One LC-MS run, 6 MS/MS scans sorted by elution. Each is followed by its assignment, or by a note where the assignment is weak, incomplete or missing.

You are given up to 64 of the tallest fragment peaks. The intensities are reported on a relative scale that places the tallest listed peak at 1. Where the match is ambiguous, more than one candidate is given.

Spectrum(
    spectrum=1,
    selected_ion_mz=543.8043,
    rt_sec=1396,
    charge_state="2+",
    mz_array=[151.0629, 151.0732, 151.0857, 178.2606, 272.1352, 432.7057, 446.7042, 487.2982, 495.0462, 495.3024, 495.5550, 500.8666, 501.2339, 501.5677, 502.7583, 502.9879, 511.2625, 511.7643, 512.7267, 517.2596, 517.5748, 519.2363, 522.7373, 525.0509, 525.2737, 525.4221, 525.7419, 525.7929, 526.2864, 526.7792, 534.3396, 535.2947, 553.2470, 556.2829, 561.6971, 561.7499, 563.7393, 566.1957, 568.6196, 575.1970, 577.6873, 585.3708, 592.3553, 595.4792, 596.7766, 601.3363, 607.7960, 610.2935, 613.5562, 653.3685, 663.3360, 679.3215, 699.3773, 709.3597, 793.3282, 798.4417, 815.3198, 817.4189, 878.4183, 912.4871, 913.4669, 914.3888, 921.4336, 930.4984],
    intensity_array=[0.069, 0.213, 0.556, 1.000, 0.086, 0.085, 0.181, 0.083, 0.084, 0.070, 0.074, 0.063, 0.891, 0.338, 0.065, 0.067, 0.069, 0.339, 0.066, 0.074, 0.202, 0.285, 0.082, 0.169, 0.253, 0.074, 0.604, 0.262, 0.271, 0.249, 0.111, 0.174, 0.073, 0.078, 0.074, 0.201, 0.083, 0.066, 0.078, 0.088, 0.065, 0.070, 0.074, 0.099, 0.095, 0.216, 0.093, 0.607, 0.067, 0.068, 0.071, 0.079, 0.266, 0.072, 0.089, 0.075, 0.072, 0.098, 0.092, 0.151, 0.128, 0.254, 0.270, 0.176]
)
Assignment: RLSENVVNR
Certainty: fairly confident
Lower-ranked matches: none
Peak labels:
272.14 y2-NH3
487.30 y4
535.29 precursor-NH3 2+
601.34 y5
699.38 b6
798.44 b7
817.42 y7
912.49 b8
913.47 y8-NH3
930.50 y8

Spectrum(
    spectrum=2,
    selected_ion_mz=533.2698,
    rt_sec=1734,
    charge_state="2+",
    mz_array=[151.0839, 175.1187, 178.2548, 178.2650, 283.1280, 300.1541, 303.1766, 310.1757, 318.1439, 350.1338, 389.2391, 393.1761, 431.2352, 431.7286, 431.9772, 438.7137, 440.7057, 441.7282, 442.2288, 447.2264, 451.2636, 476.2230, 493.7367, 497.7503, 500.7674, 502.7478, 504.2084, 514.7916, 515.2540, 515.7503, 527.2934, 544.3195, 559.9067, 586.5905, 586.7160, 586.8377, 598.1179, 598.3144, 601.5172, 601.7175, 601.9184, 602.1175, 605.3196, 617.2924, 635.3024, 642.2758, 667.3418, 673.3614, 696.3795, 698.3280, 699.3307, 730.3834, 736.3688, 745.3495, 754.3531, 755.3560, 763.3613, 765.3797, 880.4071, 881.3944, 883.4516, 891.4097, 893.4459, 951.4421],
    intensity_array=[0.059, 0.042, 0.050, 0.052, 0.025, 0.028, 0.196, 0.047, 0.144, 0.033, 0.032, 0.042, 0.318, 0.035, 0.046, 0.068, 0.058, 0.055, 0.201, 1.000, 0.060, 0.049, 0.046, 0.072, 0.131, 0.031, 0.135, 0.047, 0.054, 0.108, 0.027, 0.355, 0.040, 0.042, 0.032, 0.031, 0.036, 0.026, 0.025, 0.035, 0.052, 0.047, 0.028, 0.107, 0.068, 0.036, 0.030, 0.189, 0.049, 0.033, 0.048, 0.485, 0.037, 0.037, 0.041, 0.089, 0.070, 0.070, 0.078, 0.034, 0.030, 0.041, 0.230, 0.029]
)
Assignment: ATYGELQQR
Certainty: confident
Lower-ranked matches: none
Peak labels:
175.12 y1
300.15 internal GEL
303.18 y2
318.14 b3-H2O
350.13 internal YGE
393.18 b4
431.24 y3
438.71 y7-NH3 2+
447.23 y7 2+
497.75 y8 2+
504.21 b5-H2O
527.29 y4-NH3
544.32 y4
617.29 b6-H2O
635.30 b6
673.36 y5
730.38 y6
745.35 b7-H2O
763.36 b7
893.45 y7

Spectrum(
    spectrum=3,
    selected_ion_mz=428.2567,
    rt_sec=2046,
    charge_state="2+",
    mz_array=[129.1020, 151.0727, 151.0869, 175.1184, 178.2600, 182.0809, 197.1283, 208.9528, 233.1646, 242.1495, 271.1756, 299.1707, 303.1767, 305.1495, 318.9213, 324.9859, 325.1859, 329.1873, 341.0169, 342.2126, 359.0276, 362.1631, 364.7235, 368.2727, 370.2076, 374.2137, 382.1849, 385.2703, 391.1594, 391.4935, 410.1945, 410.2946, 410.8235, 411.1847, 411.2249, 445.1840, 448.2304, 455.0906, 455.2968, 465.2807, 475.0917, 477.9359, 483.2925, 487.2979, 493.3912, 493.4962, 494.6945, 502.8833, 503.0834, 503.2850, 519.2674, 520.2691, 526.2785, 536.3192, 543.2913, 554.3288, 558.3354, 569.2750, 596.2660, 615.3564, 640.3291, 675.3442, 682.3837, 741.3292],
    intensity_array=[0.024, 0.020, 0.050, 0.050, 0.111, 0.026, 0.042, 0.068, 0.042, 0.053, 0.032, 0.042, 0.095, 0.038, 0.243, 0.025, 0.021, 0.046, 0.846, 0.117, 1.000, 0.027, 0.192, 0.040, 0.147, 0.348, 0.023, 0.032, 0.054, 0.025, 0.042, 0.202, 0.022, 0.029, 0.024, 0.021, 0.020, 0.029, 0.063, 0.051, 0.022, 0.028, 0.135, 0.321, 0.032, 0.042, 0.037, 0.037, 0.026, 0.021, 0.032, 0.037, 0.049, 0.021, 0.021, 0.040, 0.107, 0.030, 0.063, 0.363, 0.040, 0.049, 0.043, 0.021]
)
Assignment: TPVAIAAGR
Certainty: leaning
Lower-ranked matches: none
Peak labels:
175.12 y1
303.18 y3
374.21 y4
487.30 y5
558.34 y6

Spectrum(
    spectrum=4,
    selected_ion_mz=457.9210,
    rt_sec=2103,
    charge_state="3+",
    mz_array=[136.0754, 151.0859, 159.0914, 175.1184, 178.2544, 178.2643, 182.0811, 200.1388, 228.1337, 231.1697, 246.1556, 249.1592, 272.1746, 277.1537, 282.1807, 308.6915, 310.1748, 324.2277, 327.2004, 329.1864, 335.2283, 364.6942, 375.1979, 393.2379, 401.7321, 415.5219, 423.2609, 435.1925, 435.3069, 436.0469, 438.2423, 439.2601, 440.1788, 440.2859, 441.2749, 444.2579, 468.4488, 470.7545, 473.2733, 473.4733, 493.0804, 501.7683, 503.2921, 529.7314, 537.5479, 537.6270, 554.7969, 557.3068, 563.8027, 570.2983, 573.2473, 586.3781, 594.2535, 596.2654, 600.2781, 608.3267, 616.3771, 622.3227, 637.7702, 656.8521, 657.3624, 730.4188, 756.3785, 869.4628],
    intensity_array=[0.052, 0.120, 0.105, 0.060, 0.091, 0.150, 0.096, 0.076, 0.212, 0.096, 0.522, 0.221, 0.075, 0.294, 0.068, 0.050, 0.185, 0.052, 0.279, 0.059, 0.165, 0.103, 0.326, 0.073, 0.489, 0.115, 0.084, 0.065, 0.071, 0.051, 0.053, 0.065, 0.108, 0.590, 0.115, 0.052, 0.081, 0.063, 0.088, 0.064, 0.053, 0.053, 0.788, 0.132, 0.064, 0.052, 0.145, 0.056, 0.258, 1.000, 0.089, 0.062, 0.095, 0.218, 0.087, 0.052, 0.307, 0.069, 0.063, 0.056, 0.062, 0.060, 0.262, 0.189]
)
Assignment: RVAQDWLKEAR
Certainty: confident
Lower-ranked matches: none
Peak labels:
159.09 W immonium
175.12 y1
246.16 y2
308.69 y5 2+
375.20 y3
401.73 y6 2+
438.24 b4-NH3
503.29 y4
554.80 b9-H2O 2+
557.31 internal WLKE
563.80 b9 2+
570.30 b5
608.33 y10 2+
616.38 y5
756.38 b6
869.46 b7

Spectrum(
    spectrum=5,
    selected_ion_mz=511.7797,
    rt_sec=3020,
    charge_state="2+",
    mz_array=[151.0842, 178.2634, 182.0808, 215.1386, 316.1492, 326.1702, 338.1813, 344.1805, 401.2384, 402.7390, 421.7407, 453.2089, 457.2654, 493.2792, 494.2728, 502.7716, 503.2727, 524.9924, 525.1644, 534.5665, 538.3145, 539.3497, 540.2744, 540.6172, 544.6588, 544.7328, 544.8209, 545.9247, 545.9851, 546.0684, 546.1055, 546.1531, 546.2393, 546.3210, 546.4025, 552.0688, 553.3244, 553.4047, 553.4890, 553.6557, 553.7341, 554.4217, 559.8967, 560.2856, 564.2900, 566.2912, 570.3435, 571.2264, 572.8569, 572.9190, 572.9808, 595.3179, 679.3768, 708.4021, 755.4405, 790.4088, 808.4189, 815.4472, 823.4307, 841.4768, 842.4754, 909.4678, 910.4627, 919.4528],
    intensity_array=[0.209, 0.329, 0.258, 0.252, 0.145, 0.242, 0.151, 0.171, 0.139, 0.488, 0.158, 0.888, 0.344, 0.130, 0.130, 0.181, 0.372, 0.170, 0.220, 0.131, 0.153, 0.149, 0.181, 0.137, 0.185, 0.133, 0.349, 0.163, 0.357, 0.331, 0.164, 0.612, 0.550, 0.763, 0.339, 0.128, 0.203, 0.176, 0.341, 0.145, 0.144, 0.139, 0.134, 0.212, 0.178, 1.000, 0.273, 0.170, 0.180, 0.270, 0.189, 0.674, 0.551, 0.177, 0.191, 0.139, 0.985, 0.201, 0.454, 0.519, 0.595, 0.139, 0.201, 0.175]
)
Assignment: LTELIDRY
Certainty: leaning
Lower-ranked matches: LTEILDRY (doubtful)
Peak labels (first sequence):
182.08 y1
215.14 b2
326.17 b3-H2O
338.18 y2
344.18 b3
453.21 y3
457.27 b4
502.77 precursor-H2O 2+
566.29 y4
570.34 b5
679.38 y5
790.41 y6-H2O
808.42 y6
841.48 b7
909.47 y7
Likely interfering peptide: LSDLGRLSY [z=2] - b3 316.15, y5 595.32, y6 708.40, b7 755.44, y7 823.43, b8 842.48, y8 910.46

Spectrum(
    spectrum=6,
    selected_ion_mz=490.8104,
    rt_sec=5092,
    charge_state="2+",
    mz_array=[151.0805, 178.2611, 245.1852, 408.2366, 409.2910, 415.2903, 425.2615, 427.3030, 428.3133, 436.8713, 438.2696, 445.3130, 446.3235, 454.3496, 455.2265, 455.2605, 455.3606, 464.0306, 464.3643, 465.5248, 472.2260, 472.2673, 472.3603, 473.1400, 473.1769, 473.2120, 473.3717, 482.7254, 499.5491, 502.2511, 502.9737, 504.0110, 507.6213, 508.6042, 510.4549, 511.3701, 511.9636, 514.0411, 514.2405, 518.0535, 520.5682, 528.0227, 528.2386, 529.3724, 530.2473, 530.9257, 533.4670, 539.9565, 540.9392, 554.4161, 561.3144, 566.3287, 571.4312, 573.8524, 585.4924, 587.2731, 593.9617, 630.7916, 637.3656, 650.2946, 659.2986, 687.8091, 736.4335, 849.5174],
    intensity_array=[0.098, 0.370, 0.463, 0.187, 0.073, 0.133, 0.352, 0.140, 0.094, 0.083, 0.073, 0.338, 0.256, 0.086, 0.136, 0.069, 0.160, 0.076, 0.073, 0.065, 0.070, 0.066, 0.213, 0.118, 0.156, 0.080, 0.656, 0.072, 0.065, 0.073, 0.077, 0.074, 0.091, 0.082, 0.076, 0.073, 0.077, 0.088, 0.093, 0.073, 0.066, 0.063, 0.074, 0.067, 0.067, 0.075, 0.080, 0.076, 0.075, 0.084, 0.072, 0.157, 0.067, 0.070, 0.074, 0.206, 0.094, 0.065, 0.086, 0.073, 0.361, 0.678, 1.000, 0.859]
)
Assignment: LPNIQAVLL
Certainty: confident
Lower-ranked matches: none
Peak labels:
245.19 y2
415.29 y4
438.27 b4
566.33 b5
637.37 b6
736.43 b7
849.52 b8

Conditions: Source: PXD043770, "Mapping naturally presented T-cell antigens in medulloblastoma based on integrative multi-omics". Organism: Homo sapiens. Immunopeptidomics atlas of medulloblastoma: HLA class I and class II peptides were immunoprecipitated from tumors of patients and sequenced by LC-MS/MS to find tumor-associated antigens, compared against a benign immunopeptidome database and integrated with transcriptomic and epigenetic data. Each tumor gives HLA class I and, for some, class II eluates, often with repeated injections. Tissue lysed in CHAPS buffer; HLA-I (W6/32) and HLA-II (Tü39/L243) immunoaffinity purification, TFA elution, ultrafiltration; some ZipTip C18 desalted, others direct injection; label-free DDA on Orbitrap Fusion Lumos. There was no protease digestion in this experiment. Note that the data were acquired on Orbitrap Fusion Lumos with CID fragmentation.